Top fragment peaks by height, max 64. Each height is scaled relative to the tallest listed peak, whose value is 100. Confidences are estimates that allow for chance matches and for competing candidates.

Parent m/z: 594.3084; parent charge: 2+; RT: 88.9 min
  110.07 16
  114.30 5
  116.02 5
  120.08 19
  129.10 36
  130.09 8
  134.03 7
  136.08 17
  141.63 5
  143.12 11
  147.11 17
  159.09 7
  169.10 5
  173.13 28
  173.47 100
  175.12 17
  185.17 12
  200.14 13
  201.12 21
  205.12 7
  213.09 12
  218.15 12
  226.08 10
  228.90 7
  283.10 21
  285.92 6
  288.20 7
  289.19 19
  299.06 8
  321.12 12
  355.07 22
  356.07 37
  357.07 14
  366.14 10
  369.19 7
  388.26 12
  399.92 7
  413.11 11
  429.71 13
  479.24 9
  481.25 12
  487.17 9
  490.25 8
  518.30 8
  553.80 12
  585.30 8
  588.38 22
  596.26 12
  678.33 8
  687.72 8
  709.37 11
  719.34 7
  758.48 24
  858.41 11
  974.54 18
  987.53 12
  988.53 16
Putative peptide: (pyro)-QNGM(ox)GLSIVAAK [0.99]
Mass error: +0.5 ppm
Share of listed intensity explained: 29%
Backbone bonds with an ion: 9 of 11
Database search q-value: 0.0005
Protein's organism: Homo sapiens
Measured neutral mass: 1186.602 Da
Residues whose order the peaks leave open: Q1-N2, S7-I8
Peak identities: 147.11 y1, 218.15 y2, 289.19 y3, 388.26 y4, 588.38 y6, 758.48 y8, 226.08 b2, 283.10 b3, 487.17 b5, 129.10 y1-H2O, 130.09 y1-NH3, 200.14 y2-H2O, 201.12 y2-NH3, 413.11 b4-NH3, 585.30 precursor-H2O++

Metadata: The sample derives from Homo sapiens. Sample conditions: material: immortalized podocytes, streptavidin pulldown; treatment: BioID bait Rac1; genotype: nucleotide-free mutant. Protease: trypsin. These spectra were measured on Orbitrap Fusion.